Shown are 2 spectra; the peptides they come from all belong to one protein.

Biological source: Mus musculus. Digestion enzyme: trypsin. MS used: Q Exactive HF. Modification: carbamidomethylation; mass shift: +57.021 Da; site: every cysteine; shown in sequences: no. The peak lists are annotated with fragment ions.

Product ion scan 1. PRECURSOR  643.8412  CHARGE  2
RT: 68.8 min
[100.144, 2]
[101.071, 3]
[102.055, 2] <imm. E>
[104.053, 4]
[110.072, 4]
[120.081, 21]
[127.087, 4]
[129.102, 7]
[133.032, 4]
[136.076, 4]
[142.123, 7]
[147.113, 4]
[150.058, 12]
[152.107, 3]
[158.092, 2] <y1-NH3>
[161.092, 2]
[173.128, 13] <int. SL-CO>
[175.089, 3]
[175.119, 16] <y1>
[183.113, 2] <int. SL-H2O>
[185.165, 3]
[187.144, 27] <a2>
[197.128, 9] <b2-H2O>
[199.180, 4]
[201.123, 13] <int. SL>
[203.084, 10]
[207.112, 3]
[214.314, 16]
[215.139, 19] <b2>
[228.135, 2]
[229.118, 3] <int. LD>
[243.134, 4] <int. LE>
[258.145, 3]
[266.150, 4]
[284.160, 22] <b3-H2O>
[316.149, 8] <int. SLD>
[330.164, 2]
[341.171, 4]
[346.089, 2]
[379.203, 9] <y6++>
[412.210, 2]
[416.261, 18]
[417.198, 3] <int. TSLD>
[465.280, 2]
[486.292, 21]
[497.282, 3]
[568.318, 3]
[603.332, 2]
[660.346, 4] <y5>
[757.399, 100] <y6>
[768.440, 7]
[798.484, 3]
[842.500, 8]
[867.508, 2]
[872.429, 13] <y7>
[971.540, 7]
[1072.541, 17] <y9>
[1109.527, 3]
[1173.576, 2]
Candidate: LTSLDPGWLER
Probability: 99%

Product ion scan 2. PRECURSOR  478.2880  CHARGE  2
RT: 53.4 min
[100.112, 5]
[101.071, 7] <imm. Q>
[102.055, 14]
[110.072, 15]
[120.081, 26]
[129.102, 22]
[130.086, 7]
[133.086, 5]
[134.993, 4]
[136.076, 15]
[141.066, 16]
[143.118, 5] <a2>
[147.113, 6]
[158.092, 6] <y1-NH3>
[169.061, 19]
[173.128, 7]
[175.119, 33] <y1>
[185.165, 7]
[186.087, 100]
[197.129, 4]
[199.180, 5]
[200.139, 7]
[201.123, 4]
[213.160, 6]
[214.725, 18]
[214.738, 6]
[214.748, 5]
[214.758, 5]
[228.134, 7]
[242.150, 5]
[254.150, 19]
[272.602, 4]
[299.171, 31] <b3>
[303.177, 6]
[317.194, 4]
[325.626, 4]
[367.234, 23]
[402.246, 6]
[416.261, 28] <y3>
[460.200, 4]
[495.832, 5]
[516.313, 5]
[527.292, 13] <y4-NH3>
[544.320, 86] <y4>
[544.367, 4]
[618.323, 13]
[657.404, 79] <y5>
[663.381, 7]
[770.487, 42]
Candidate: LGQLQQLR
Probability: 90%

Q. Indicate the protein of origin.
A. ATP-dependent DNA helicase Q4 (Recql4, Q75NR7).

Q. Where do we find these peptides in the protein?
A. LGQLQQLR (170-177), LTSLDPGWLER (184-194).

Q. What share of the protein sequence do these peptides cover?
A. The covered part amounts to 19 of 1216 residues (2%).